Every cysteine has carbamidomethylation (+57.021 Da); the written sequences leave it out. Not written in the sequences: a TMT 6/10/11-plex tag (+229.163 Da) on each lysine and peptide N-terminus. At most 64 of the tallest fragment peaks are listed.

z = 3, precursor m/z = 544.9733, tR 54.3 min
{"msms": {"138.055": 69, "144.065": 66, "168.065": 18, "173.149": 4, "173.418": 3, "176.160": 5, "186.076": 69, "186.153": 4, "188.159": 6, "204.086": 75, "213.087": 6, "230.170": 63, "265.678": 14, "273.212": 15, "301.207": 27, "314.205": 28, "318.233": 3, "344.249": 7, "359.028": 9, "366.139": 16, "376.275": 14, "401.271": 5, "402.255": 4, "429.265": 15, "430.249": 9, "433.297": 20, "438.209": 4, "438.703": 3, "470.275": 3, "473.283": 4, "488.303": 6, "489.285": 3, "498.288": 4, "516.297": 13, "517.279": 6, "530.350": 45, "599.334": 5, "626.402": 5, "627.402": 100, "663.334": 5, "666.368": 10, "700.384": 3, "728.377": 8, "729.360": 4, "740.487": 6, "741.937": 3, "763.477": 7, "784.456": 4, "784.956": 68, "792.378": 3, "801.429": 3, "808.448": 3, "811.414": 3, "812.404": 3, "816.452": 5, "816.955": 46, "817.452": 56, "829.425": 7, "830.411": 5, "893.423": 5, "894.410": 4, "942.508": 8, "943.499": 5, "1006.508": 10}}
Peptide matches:
  AQSM(+15.99)ETLPPGK (confidence 0.99)
Mods: oxidation on M4
Calculated mass: 1631.8958 Da
Error: +1.4 ppm
Intensity explained: 50%
Backbone bonds with an ion: 10 of 10
Species: Homo sapiens
Peak annotations: whole tag (230.17), y3^2 (265.68), a1 (273.21), b1 (301.21), y4^2 (314.21), y1 (376.28), a2 (401.27), b2 (429.27), y2 (433.30), a3 (488.30), b3-H2O (498.29), b3 (516.30), y3 (530.35), b4-CH4SO (599.33), y4 (627.40), b4 (663.33), b5-CH4SO (728.38), y5 (740.49), b5 (792.38), precursor^2 (816.96), precursor^2 isotope (817.45), b6-CH4SO (829.43), b6 (893.42), b7-CH4SO (942.51), b7 (1006.51)

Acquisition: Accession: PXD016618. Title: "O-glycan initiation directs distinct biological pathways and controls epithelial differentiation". Sampled organism(s): Homo sapiens. Recorded for this sample: run type: fraction series; strain: HaCaT; material: keratinocyte cell line; extract: Jacalin lectin enriched desialylated O-glycopeptides; method: TMT10plex, Orbitrap Fusion, HCD/ETD; mixed conditions: wild type, GALNT1 knockout, GALNT2 knockout, GALNT3 knockout (three clones each); fraction: high pH fraction 3. Proteolytic enzyme: trypsin.